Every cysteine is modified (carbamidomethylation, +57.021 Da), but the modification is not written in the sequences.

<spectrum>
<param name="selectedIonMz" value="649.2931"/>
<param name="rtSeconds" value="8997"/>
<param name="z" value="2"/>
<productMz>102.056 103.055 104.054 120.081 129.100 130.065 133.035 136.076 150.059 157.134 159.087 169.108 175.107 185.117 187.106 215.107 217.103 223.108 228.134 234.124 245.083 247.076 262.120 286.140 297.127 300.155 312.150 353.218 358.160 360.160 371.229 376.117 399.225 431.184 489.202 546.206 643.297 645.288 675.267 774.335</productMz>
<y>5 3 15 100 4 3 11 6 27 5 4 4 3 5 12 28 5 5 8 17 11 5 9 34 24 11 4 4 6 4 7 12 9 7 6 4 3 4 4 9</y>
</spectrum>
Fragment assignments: y1+ (150.059), y2+ (297.127), b3+ (286.140), b4+ (399.225), b6+ (645.288), b7+ (774.335), a2+ (187.106), a4+ (371.229), internal IN (228.134), internal NF-CO (234.124), internal MD (247.076), internal NF (262.120), internal DAL (300.155), internal DEI (358.160), internal LMD (360.160), internal MDE (376.117), internal LMDE (489.202), imm E (102.056), imm M (104.054), imm F (120.081)
Best match: VDALMDEINFM (0.99)
PTMs: none | Precursor error: -1.1 ppm | Cleavages seen: 6 of 10 | Species: Homo sapiens | Precursor neutral mass: 1296.572 Da | Stretches of unproven order: V1-A3, M5-D6, I8-N9

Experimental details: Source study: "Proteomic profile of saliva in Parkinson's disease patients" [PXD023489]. Sample organism: Homo sapiens. The sample: material: saliva. The digesting enzyme was trypsin. Instrument for these spectra: Q Exactive.